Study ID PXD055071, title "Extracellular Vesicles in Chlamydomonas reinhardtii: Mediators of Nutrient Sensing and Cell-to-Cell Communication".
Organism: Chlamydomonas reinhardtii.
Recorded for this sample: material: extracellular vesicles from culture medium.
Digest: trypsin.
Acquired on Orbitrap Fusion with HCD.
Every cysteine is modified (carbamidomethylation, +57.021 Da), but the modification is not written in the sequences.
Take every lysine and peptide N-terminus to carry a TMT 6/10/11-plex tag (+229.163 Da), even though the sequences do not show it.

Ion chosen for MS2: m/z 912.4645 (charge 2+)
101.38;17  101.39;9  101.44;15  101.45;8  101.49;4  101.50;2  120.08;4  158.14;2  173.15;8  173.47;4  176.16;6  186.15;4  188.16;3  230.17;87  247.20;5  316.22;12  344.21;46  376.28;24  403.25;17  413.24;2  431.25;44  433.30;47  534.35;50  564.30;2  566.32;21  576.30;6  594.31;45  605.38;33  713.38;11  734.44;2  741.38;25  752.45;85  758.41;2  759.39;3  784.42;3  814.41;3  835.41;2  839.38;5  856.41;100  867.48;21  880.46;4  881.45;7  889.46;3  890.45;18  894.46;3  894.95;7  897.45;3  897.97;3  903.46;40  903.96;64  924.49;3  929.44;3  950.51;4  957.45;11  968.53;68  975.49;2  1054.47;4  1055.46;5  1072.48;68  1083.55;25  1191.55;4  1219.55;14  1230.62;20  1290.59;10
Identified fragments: 376.28 = y1 +K | 433.30 = y2 +G | 534.35 = y3 +T | 605.38 = y4 +A | 752.45 = y5 +F | 867.48 = y6 +D | 968.53 = y7 +T | 1083.55 = y8 +D | 1230.62 = y9 +F | 344.21 = b1 +N | 431.25 = b2 +S | 594.31 = b3 +Y | 741.38 = b4 +F | 856.41 = b5 +D | 957.45 = b6 +T | 1072.48 = b7 +D | 1219.55 = b8 +F | 1290.59 = b9 +A | 734.44 = y5-H2O | 950.51 = y7-H2O | 413.24 = b2-H2O | 576.30 = b3-H2O | 839.38 = b5-NH3 | 1054.47 = b7-H2O | 1055.46 = b7-NH3 | 316.22 = a1 | 403.25 = a2 | 566.32 = a3 | 713.38 = a4 | 1191.55 = a8 | 903.46 = prec-H2O++ | 903.96 = prec-NH3++ | 120.08 = imm F | 230.17 = intact tag
Leading candidate: NSYFDTDFATGK
Estimated confidence: confident
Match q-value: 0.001 | Taxon: Chlamydomonas reinhardtii | Stretches of unproven order: none